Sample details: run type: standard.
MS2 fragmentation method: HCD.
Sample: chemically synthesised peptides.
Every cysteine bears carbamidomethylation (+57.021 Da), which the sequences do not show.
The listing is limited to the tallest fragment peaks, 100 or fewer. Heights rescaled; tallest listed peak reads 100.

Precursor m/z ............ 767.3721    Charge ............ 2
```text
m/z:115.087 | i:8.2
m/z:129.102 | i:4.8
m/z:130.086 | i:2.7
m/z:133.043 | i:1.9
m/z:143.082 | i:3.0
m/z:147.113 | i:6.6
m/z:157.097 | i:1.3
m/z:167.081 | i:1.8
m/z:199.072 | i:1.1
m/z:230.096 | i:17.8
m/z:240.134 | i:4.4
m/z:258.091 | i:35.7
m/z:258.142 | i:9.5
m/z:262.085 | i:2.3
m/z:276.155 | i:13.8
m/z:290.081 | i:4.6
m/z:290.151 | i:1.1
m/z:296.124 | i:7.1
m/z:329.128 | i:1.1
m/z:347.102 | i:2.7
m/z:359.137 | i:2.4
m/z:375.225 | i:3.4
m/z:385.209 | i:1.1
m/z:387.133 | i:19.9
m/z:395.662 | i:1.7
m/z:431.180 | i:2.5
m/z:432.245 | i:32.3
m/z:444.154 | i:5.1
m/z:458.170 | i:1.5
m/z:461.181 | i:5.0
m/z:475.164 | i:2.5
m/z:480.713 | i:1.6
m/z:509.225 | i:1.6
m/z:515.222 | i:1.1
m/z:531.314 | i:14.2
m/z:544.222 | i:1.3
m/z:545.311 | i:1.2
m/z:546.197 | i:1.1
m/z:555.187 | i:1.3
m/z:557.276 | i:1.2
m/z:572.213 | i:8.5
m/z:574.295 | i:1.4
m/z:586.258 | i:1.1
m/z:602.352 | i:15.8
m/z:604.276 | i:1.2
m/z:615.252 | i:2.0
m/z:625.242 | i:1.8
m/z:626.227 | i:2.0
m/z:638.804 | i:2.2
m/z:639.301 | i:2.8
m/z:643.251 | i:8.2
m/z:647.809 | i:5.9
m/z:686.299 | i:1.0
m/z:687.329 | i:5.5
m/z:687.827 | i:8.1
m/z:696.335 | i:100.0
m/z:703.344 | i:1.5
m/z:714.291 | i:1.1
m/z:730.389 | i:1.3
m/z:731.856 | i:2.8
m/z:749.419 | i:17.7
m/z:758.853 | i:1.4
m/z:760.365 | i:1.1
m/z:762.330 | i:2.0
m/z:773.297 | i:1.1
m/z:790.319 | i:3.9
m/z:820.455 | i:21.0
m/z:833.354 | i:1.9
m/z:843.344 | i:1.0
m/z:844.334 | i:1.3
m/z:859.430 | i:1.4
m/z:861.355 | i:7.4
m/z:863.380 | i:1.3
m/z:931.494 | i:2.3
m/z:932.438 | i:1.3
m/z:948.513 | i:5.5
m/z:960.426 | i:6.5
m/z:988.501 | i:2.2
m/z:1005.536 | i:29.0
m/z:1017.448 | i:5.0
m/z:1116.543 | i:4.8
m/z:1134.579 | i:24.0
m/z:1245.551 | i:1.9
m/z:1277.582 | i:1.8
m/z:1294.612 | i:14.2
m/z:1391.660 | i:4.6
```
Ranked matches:
1. AAPCEGQAFAVGVEK - 99%
Modified residues: only the fixed ones | Monoisotopic mass: 1532.7293 Da | Error: +0.2 ppm | Backbone bonds with an ion: 14 of 14 | Neutral mass: 1532.730 Da
Ions assigned:
mz,ion
115.087,a2
129.102,y1-H2O
130.086,y1-NH3
133.043,imm C(cam)
143.082,b2
147.113,y1
157.097,internal-VG
230.096,internal-PC-CO
240.134,b3
258.091,internal-PC
258.142,y2-H2O
262.085,internal-CE-CO
276.155,y2
290.081,internal-CE
290.151,internal-AFA
329.128,internal-APC
347.102,internal-CEG
375.225,y3
385.209,internal-VGVE
387.133,internal-PCE
432.245,y4
444.154,internal-PCEG
458.170,internal-APCE
475.164,internal-CEGQ
531.314,y5
572.213,internal-PCEGQ
602.352,y6
638.804,y12-H2O^2
639.301,y12-NH3^2
643.251,internal-PCEGQA
647.809,y12^2
687.329,y13-H2O^2
687.827,y13-NH3^2
696.335,y13^2
714.291,b7
731.856,y14^2
749.419,y7
758.853,p-NH3^2
820.455,y8
931.494,y9-NH3
948.513,y9
988.501,y10-NH3
1005.536,y10
1134.579,y11
1277.582,y12-NH3
1294.612,y12
1391.660,y13